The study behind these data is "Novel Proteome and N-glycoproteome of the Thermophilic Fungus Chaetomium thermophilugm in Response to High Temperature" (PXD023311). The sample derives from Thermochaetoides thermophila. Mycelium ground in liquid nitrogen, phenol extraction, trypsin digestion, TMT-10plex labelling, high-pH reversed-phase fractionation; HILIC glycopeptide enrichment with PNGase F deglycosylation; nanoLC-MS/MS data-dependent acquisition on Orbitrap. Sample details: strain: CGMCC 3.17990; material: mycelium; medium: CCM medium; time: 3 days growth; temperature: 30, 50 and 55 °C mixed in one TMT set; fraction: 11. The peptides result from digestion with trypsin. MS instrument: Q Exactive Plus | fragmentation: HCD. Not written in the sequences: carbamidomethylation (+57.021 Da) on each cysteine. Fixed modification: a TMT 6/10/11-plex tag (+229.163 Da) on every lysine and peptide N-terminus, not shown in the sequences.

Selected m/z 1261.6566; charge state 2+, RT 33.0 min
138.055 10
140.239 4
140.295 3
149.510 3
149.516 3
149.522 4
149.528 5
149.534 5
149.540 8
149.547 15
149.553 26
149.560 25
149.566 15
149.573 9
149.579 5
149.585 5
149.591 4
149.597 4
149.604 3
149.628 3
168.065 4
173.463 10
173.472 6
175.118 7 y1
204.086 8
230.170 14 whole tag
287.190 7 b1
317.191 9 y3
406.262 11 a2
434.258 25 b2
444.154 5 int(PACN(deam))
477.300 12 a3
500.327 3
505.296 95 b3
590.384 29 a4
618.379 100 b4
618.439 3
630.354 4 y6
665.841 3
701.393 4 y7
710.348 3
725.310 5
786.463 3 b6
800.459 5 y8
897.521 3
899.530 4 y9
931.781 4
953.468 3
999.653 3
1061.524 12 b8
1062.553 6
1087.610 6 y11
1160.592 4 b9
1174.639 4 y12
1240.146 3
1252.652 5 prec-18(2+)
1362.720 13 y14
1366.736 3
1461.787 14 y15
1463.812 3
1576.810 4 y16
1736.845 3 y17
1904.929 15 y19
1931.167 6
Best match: GFAIPACN(deam)VTSSSTVVAALEAAR
Confidence in the match: 0.99
Modifications: deamidation on N8
Elemental formula: C106[13C]4H181N28[15N]O36S
Theoretical neutral mass: 2521.3049 Da
Explained intensity: 64%
Bond coverage: 16 of 22
Source protein: Fructose-bisphosphate aldolase (CTHT_0050360, G0SD09)
Position in protein: 30-52
Precursor neutral mass: 2521.299 Da
Stretches of unproven order: P5-A6, T10-S11, S13-T14, A18-E20